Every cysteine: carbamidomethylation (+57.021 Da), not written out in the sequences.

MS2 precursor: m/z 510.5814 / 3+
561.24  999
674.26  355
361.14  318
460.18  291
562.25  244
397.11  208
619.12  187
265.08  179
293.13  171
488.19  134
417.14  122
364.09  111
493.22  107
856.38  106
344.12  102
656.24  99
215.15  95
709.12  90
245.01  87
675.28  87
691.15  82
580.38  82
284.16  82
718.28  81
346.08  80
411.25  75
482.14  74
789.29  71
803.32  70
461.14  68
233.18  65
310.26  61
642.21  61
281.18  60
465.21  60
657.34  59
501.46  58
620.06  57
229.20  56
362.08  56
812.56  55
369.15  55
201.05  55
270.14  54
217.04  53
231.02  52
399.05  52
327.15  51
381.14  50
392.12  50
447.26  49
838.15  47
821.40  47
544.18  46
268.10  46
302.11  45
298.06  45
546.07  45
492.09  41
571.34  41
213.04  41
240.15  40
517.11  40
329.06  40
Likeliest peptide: YEATDEFLTVWR
P(correct): 99%
Mods: none
Chemical formula: C71H100N16O22
Theoretical neutral mass: 1528.7198 Da
Backbone bonds with an ion: 9 of 11
Protein match: Alkanesulfonate monooxygenase (ssuD, P40402)
Observed mass: 1528.722 Da
Residues the ladder does not order: Y1-E2, W11-R12
Ion assignments:
265.08 → a2
293.13 → b2
344.12 → y2-NH3
361.14 → y2
362.08 → y2 isotope
364.09 → b3
411.25 → y6++
460.18 → y3
461.14 → y3 isotope
465.21 → b4
561.24 → y4
562.25 → y4 isotope
580.38 → b5
619.12 → y10++
656.24 → y5-H2O
674.26 → y5
675.28 → y5 isotope
691.15 → b6-H2O
709.12 → b6
821.40 → y6
856.38 → b7

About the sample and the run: Species of origin: Bacillus subtilis subsp. subtilis NCIB 3610 = ATCC 6051 = DSM 10. Proteolysis was carried out with trypsin. Fragmentation | HCD. Low-resolution MS/MS; allow 0.5 m/z on fragment masses.